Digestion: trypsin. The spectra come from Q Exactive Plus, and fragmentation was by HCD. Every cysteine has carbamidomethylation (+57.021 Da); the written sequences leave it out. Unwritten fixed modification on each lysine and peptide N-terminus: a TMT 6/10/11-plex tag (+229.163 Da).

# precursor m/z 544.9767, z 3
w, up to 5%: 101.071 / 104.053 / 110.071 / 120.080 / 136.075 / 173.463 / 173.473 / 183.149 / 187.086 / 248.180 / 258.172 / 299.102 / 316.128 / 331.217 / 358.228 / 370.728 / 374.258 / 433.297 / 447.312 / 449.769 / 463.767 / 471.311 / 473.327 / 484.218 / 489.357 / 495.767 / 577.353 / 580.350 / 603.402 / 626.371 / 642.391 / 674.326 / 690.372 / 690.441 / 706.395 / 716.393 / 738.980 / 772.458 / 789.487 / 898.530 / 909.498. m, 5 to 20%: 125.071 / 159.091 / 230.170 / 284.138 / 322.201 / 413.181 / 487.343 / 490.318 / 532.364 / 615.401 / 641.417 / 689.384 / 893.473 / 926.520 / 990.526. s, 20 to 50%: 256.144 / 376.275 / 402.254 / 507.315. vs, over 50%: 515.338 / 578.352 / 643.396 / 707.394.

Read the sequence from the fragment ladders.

The precursor ion (m/z 544.9767, charge 3+) has a neutral mass of 1631.908 Da.

From a start of water plus a proton (19.018), the y ions read from the C-terminal end:
y1 376.275: +357.257 = K(+229.16)
y2 507.315: +131.040 = M
y3 578.352: +71.037 = A
y4 707.394: +129.042 = E
y5 893.473: +186.079 = W
y6 990.526: +97.053 = P
Taking the last y ion from MH+ leaves 642.39 = a gap of unknown composition

Reading from the N-terminal end, the b series starts at a proton (1.007):
b1 331.217: +330.210 = T with the terminal +229.16
b2 402.254: +71.037 = A
b3 515.338: +113.084 = L/I
b4 643.396: +128.058 = Q
b6 926.520: +283.124 = tentatively P + W, order unknown

Matched peptide: TAIQPWEAMK. Calculated mass: 1631.911 Da. The ladders do not distinguish L from I.

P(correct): 99%
Explained peaks: 101.071 -> immonium Q, 104.053 -> immonium M, 159.091 -> immonium W, 230.170 -> intact tag, 256.144 -> int. PW-CO, 284.138 -> int. PW, 316.128 -> int. WE, 331.217 -> b1, 374.258 -> a2, 376.275 -> y1, 402.254 -> b2, 413.181 -> int. PWE, 484.218 -> int. PWEA, 487.343 -> a3, 495.767 -> y6(2+), 507.315 -> y2, 515.338 -> b3, 578.352 -> y3, 615.401 -> a4, 626.371 -> b4-NH3, 643.396 -> b4, 689.384 -> y4-H2O, 690.372 -> y4-NH3, 707.394 -> y4, 893.473 -> y5, 898.530 -> a6, 909.498 -> b6-NH3, 926.520 -> b6, 990.526 -> y6